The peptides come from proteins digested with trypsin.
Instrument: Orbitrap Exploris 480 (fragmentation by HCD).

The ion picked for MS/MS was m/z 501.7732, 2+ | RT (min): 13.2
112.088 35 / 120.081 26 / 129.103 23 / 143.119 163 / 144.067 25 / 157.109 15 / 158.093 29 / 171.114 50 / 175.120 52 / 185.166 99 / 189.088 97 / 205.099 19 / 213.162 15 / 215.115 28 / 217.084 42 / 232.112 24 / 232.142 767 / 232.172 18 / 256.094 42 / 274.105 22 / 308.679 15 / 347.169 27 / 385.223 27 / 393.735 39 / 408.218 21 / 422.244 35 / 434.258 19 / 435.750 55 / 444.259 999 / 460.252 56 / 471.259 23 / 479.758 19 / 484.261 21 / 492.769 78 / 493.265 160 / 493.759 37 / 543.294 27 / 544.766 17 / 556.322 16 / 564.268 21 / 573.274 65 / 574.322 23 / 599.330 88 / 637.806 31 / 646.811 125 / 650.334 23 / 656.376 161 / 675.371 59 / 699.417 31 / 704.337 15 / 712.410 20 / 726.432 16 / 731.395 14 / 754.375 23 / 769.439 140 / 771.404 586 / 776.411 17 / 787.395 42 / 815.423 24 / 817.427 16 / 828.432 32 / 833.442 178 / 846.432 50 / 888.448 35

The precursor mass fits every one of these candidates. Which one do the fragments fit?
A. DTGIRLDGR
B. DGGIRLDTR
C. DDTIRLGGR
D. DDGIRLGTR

Candidate A.

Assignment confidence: firm, 99%
Labelled peaks:
m/z 175.120: y1
m/z 232.142: y2
m/z 347.169: y3
m/z 460.252: y4
m/z 308.679: y5++
m/z 393.735: y7++
m/z 444.259: y8++
m/z 217.084: b2
m/z 274.105: b3
m/z 543.294: b5
m/z 656.376: b6
m/z 771.404: b7
m/z 828.432: b8
m/z 157.109: y1-H2O
m/z 158.093: y1-NH3
m/z 215.115: y2-NH3
m/z 599.330: y5-NH3
m/z 712.410: y6-NH3
m/z 769.439: y7-NH3
m/z 385.223: y7-NH3++
m/z 435.750: y8-NH3++
m/z 256.094: b3-H2O
m/z 754.375: b7-NH3
m/z 189.088: a2
m/z 492.769: prec-H2O++
m/z 493.265: prec-NH3++
m/z 143.119: int. GI-CO
m/z 171.114: int. GI
m/z 112.088: immonium R-NH3